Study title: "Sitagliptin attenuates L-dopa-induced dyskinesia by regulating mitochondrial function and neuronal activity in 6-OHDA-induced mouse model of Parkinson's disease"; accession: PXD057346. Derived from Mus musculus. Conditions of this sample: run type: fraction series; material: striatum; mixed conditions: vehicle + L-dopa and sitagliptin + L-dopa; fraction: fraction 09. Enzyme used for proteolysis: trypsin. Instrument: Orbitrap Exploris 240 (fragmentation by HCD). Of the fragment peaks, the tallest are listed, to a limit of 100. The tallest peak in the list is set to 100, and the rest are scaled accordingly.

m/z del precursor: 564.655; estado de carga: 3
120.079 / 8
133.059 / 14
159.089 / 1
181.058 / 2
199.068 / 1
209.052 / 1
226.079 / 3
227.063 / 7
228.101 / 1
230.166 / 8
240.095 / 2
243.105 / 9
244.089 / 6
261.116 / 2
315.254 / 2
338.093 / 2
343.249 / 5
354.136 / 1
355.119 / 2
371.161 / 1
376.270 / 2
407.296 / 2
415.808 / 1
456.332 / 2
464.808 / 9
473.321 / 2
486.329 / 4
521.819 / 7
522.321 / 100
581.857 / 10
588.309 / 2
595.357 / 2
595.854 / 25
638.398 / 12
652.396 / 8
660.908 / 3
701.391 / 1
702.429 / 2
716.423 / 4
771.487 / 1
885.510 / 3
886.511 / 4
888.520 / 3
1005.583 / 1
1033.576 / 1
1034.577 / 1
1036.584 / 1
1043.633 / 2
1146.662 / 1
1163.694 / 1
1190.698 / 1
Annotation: 133.06 -> y1 +N; 261.12 -> y2 +Q; 343.25 -> b1 +(+229.16)-L; 456.33 -> b2 +I; 407.30 -> b3(2+) +K(+229.16); 464.81 -> b4(2+) +D; 1043.63 -> b5 +D; 522.32 -> b5(2+); 1190.70 -> b6 +F; 595.85 -> b6(2+); 652.40 -> b7(2+) +L; 716.42 -> b8(2+) +Q; 243.11 -> y2-18; 244.09 -> y2-17; 371.16 -> y3-18; 315.25 -> a1; 588.31 -> internal K(+229.16)DD; 701.39 -> internal IK(+229.16)DD; 120.08 -> Imm-F; 230.17 -> cleaved tag
Possible peptides:
1. (+229.16)-LIK(+229.16)DDFLQQN: 99%
Modified residues: a TMT 6/10/11-plex tag on the N-terminus and a TMT 6/10/11-plex tag on K3 | Calculated monoisotopic mass: 1690.9660 Da | Share of listed intensity explained: 71% | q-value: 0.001 | From protein: V-type proton ATPase catalytic subunit A (Atp6v1a, P50516) | Protein positions: 514-523 | Neutral mass: 1690.943 Da | Stretches of unproven order: none